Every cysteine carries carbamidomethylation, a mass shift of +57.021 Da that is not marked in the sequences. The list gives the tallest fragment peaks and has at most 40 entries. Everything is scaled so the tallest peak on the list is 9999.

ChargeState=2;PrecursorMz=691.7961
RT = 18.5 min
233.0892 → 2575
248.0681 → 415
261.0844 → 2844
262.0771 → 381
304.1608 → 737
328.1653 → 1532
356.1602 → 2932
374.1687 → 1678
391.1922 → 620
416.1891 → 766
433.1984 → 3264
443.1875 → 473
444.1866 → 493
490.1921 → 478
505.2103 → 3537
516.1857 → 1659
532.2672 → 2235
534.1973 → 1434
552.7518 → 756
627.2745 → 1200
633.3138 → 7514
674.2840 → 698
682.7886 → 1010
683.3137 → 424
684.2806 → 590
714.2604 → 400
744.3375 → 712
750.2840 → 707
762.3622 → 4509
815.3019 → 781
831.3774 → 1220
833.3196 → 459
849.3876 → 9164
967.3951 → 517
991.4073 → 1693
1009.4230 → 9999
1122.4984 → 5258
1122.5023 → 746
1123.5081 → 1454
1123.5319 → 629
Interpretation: EMICSETVEER, firm
PTMs: only the fixed ones; Theoretical neutral mass: 1381.5854 Da; Explained intensity: 82%; Cleavages seen: 9 of 10; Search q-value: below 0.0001; Measured neutral mass: 1381.578 Da
Ions assigned:
* 233.0892 = a2+
* 248.0681 = internal CS
* 261.0844 = b2+
* 304.1608 = y2+
* 356.1602 = b3-H2O+
* 374.1687 = b3+
* 416.1891 = y7-H2O++
* 433.1984 = y3+
* 490.1921 = internal ICSE
* 505.2103 = y8++
* 516.1857 = b4-H2O+
* 532.2672 = y4+
* 534.1973 = b4+
* 552.7518 = y9-H2O++
* 627.2745 = y10++
* 633.3138 = y5+
* 682.7886 = parent-H2O++
* 744.3375 = y6-H2O+
* 750.2840 = b6+
* 762.3622 = y6+
* 831.3774 = y7-H2O+
* 833.3196 = b7-H2O+
* 849.3876 = y7+
* 991.4073 = y8-H2O+
* 1009.4230 = y8+
* 1122.5023 = y9+

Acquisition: Cleaved with trypsin.